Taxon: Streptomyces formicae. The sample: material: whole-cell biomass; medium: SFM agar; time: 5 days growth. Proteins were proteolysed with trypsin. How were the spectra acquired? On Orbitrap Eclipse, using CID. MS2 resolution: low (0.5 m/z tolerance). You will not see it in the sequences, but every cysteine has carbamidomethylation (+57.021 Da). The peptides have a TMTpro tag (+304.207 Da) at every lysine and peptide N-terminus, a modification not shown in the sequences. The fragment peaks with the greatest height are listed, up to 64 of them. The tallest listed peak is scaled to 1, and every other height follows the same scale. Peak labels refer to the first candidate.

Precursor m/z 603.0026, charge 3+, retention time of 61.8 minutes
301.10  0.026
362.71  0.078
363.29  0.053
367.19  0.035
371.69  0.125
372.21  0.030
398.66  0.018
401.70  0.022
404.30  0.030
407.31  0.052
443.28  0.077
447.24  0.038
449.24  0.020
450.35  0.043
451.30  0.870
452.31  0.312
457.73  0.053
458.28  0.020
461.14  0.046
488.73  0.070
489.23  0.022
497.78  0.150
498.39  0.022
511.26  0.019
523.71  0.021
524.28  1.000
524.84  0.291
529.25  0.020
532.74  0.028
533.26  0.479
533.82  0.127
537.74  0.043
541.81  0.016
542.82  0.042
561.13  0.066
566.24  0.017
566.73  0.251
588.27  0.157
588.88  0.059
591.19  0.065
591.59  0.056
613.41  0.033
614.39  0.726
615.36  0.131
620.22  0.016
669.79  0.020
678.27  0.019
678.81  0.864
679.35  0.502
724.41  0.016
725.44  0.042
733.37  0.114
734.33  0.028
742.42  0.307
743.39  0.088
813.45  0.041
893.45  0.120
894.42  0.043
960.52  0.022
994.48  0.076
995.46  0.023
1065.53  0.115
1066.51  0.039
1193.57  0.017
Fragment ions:
* 451.30 = y1 +K
* 614.39 = y2 +Y
* 742.42 = y3 +Q
* 371.69 = y3++
* 813.45 = y4 +A
* 407.31 = y4++
* 457.73 = y5++ +T
* 537.74 = y6++ +C
* 404.30 = b1 +V
* 733.37 = b4 +SEI
* 893.45 = b5 +C
* 447.24 = b5++
* 994.48 = b6 +T
* 497.78 = b6++
* 1065.53 = b7 +A
* 533.26 = b7++
* 1193.57 = b8 +Q
* 678.81 = b9++ +Y
* 724.41 = y3-H2O
* 725.44 = y3-NH3
* 488.73 = b6-H2O++
* 524.28 = b7-H2O++
* 588.27 = b8-H2O++
* 669.79 = b9-H2O++
* 452.31 = y1 13C
* 615.36 = y2 13C
* 734.33 = b4 13C
* 743.39 = y3 13C
* 894.42 = b5 13C
* 995.46 = b6 13C
* 1066.51 = b7 13C
Putative peptide: VSEICTAQYK, probability 99%
PTMs: only the fixed ones
Formula: C67[13C]14H133N15[15N]4O24S
Calculated monoisotopic mass: 1805.9843 Da
Explained intensity: 74%
Organism: Streptomyces formicae